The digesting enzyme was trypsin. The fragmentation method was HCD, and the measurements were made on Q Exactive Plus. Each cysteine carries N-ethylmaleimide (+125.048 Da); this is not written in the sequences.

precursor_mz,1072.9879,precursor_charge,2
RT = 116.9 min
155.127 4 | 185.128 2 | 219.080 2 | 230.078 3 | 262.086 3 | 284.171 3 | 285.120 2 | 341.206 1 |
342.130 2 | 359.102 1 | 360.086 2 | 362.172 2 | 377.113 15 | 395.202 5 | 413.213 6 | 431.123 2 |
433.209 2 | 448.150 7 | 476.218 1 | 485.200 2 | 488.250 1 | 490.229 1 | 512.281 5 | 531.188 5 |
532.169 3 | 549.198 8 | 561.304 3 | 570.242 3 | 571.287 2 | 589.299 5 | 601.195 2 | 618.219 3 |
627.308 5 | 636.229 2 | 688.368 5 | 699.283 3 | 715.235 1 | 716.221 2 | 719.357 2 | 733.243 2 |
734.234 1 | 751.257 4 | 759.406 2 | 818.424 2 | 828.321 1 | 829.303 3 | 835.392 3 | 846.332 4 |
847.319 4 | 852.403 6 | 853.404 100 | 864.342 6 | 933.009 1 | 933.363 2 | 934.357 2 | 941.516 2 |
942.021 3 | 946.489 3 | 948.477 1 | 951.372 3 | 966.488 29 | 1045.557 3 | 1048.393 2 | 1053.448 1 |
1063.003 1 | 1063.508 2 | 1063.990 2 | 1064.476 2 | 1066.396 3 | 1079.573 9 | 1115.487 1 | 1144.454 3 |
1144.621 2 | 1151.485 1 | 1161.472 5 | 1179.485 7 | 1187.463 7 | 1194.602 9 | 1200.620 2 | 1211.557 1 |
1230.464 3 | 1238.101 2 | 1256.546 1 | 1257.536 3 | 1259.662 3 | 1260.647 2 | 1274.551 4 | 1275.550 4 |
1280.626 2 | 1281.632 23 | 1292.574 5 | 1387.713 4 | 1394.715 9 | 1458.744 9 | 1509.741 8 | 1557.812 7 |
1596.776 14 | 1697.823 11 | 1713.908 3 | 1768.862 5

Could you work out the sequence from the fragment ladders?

Converting the precursor at m/z 1072.9879 (2+) to neutral mass gives 2143.961 Da.

The y-ion series, read from the C-terminus, with a start of 19.018 (water plus a proton):
y1 155.127: +136.109 = K(+8.01)
y2 284.171: +129.044 = E
y3 413.213: +129.042 = E
y4 512.281: +99.068 = V
y5 627.308: +115.027 = D
y7 853.404: +226.096 = a gap (could be E + P, in either order)
y8 966.488: +113.084 = L/I
y9 1079.573: +113.085 = L/I
y10 1194.602: +115.029 = D
y11 1281.632: +87.030 = S
y12 1394.715: +113.083 = L/I
y13 1509.741: +115.026 = D
y14 1596.776: +87.035 = S
y15 1697.823: +101.047 = T
y16 1768.862: +71.039 = A
Beyond the last y ion, up to the whole peptide (MH+): 376.11 = an unassigned stretch

b ladder, read from the N-terminal end, beginning with a proton (1.007):
b2 230.078: +229.071 = a gap (could be D + N, in either order)
b3 377.113: +147.035 = M(+15.99)
b4 448.150: +71.037 = A
b5 549.198: +101.048 = T
b6 636.229: +87.031 = S
b7 751.257: +115.028 = D
b8 864.342: +113.085 = L/I
b9 951.372: +87.030 = S
b10 1066.396: +115.024 = D
b11 1179.485: +113.089 = L/I
b12 1292.574: +113.089 = L/I

Putting the steps together: <gap 229.071>M(ox)ATSDLSDLL<gap 226.096>DVEEK(+8). This is not a full sequence. Each L may be isoleucine.

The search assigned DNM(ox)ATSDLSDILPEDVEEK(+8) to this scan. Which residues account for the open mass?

229.071 = DN (calculated 229.070)
226.096 = PE (calculated 226.095)
Calculated mass 2143.956 Da; observed 2143.961 Da.

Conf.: very high, 99%
Matched peaks: y1 +K(+8) 155.127, y2 +E 284.171, y3 +E 413.213, y4 +V 512.281, y5 +D 627.308, y7 +PE 853.404, y8 +L 966.488, y9 +I 1079.573, y10 +D 1194.602, y11 +S 1281.632, y12 +L 1394.715, y13 +D 1509.741, y14 +S 1596.776, y15 +T 1697.823, y16 +A 1768.862, b2 +DN 230.078, b3 +M(ox) 377.113, b4 +A 448.150, b5 +T 549.198, b6 +S 636.229, b7 +D 751.257, b8 +L 864.342, b9 +S 951.372, b10 +D 1066.396, b11 +I 1179.485, b12 +L 1292.574, y3-H2O 395.202, y7-H2O 835.392, y8-H2O 948.477, b3-H2O 359.102, b3-NH3 360.086, b4-NH3 431.123, b5-CH4SO 485.200, b5-H2O 531.188, b5-NH3 532.169, b6-H2O 618.219, b7-H2O 733.243, b7-NH3 734.234, b8-H2O 846.332, b8-NH3 847.319, b9-H2O 933.363, b10-H2O 1048.393, b11-CH4SO 1115.487, b11-H2O 1161.472, b12-H2O 1274.551, b12-NH3 1275.550, a11 1151.485, precursor-H2O^2+ 1063.990, precursor-NH3^2+ 1064.476, internal-M(ox)A 219.080, internal-NM(ox) 262.086, internal-PED 342.130, internal-PEDVE 570.242, internal-PEDVEE 699.283